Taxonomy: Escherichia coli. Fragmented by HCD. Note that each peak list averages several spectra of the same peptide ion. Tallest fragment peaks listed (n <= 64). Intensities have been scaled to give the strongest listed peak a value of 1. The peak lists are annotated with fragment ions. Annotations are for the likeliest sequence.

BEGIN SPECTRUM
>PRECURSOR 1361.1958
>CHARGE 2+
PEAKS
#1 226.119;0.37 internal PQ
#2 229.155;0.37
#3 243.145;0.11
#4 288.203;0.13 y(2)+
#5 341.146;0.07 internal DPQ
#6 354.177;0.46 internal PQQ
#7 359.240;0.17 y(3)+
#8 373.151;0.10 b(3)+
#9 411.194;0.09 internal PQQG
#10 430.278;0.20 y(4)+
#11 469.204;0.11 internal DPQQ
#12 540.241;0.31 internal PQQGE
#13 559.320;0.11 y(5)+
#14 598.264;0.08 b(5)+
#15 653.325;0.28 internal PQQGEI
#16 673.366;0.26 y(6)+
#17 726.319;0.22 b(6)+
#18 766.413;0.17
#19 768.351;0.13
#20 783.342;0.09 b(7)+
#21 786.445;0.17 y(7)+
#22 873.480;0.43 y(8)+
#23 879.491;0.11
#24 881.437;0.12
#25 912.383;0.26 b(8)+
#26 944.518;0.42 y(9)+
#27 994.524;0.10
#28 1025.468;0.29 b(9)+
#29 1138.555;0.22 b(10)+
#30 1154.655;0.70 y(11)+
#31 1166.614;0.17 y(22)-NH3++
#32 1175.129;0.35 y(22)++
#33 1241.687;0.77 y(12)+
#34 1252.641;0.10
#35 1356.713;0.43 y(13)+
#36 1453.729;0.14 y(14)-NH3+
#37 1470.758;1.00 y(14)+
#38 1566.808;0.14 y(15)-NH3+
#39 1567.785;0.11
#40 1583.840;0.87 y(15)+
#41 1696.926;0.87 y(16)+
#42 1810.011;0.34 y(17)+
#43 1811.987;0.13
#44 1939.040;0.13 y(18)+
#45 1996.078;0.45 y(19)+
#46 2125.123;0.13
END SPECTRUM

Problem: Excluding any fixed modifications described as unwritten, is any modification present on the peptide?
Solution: Nope.

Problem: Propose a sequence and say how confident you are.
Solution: AWDPQQGEILLNDSPIASLNEAALR
Reliability: firm, 99%

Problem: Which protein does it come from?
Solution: Glutathione/L-cysteine transport system ATP-binding/permease protein CydC (cydC, P23886), residues 389 to 413.

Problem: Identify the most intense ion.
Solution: For m/z 1470.758, the assignment is y(14)+: the last 14 residues (NDSPIASLNEAALR), charge 1+.

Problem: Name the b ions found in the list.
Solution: b3, b5, b6, b7, b8, b9 and b10.

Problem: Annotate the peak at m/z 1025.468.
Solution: The ion observed at m/z 1025.468 is b(9)+. It represents the first 9 residues (AWDPQQGEI), charge 1+.